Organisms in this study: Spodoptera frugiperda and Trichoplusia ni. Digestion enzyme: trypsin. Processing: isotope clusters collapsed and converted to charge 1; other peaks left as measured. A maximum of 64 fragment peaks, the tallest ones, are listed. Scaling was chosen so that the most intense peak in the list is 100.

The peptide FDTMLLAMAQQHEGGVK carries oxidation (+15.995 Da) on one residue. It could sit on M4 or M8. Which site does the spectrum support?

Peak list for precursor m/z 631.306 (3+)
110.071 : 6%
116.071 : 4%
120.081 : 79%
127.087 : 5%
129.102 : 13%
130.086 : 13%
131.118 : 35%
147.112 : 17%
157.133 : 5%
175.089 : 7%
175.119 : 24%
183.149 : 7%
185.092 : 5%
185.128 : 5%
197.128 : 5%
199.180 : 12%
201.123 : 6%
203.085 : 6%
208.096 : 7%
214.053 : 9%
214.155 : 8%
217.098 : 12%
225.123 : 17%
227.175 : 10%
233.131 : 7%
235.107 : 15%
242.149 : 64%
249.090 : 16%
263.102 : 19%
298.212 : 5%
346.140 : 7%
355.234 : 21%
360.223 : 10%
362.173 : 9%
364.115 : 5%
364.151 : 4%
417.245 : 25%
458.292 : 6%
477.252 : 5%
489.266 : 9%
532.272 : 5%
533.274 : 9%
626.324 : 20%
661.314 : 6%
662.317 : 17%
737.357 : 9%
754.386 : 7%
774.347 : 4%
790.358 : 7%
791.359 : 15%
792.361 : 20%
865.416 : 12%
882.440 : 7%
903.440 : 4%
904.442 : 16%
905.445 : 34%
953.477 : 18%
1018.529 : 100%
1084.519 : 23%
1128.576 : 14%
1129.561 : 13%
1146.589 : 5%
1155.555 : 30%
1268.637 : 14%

y10 at 1084.519, y11 at 1155.555 and y12 at 1268.637 will fit M4 but will not fit M8. Site = M4; peptide = FDTM[Oxidation]LLAMAQQHEGGVK.

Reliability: 99%
Ions assigned:
* 110.07 = Imm-H
* 120.08 = Imm-F
* 129.10 = y1-H2O
* 130.09 = y1-NH3
* 147.11 = y1
* 235.11 = a2
* 263.10 = b2
* 298.21 = int. LLA
* 346.14 = b3-H2O
* 360.22 = y4
* 362.17 = int. TM[Oxidation]L
* 364.12 = int. DTM[Oxidation]
* 364.15 = b3
* 489.27 = y5
* 626.32 = y6
* 737.36 = b6
* 754.39 = y7
* 865.42 = y8-NH3
* 882.44 = y8
* 953.48 = y9
* 1084.52 = y10
* 1155.56 = y11
* 1268.64 = y12